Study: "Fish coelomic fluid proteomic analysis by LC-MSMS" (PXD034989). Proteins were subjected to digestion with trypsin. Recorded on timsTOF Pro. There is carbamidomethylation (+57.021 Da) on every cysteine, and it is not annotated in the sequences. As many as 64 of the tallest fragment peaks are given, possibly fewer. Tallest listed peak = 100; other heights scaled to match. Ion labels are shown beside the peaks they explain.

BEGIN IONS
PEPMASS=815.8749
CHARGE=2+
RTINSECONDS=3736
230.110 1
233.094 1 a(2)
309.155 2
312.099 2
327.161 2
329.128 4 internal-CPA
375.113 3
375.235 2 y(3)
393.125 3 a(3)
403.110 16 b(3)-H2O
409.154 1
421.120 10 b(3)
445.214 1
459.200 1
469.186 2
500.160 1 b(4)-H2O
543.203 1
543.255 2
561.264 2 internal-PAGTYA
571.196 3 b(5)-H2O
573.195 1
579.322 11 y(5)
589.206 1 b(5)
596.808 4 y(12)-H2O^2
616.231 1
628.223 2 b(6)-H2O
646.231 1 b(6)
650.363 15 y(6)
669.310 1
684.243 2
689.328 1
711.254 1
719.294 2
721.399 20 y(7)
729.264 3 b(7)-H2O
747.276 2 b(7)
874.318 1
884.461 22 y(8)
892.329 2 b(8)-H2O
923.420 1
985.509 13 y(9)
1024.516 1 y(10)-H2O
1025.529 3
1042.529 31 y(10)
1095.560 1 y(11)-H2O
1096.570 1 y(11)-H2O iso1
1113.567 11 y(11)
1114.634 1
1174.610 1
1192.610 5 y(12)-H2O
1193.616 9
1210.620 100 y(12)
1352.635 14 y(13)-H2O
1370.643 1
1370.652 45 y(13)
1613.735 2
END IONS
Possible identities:
#1 EMCPAGTYAAGFSLR [99%]
Molecular formula: C70H107N19O22S2
Error: +4.5 ppm
Share of listed intensity explained: 88%
Bond coverage: 10 of 14
Measured neutral mass: 1629.735 Da